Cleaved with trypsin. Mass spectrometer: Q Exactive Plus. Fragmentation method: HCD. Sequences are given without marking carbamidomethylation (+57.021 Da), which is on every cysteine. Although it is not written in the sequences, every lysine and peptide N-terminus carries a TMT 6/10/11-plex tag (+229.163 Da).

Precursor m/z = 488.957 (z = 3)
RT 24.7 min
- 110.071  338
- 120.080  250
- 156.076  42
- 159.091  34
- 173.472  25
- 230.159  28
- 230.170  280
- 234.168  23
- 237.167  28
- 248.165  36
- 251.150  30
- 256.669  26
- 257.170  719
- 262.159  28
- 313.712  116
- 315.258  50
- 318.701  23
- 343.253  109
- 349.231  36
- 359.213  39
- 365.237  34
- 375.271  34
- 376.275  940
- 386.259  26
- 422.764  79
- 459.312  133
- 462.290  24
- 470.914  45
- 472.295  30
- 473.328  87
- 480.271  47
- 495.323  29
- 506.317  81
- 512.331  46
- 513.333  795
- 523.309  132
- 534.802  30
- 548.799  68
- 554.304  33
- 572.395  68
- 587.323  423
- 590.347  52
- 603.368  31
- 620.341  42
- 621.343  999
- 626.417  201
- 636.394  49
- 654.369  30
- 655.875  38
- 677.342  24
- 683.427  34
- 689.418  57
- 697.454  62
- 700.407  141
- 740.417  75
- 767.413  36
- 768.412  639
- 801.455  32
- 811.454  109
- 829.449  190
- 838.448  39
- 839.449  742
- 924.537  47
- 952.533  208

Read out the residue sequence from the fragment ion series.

With m/z 488.957 and charge 3+, the precursor has a neutral mass of 1463.849 Da.

The y ions, taken from the C-terminus, build up from water plus a proton (19.018):
y1 376.275: +357.257 = K(+229.16)
y2 513.333: +137.058 = H
y3 626.417: +113.084 = L/I
y4 697.454: +71.037 = A
How far from the last y ion to MH+? 767.40 = an unassigned stretch

b fragments, read from the N-terminus, starting with one proton (1.007):
b1 343.253: +342.246 = L/I with the terminal +229.16
b2 506.317: +163.064 = Y
b3 621.343: +115.026 = D
b4 768.412: +147.069 = F
b5 839.449: +71.037 = A
b6 952.533: +113.084 = L/I
The last b ion falls 494.31 short of MH+ minus water, which corresponds to possibly H + K(+229.16)

Result: IYDFALHK, 1463.854 Da (calculated). The masses do not tell L from I, so that choice is not read from the ladders.

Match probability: 0.99
Assigned peaks:
- 110.071: imm H
- 120.080: imm F
- 230.170: cleaved tag
- 251.150: internal-LH
- 257.170: y2^2
- 313.712: y3^2
- 315.258: a1
- 343.253: b1
- 349.231: y4^2
- 376.275: y1
- 422.764: y5^2
- 495.323: y2-H2O
- 506.317: b2
- 513.333: y2
- 621.343: b3
- 626.417: y3
- 697.454: y4
- 740.417: a4
- 768.412: b4
- 811.454: a5
- 839.449: b5
- 924.537: a6
- 952.533: b6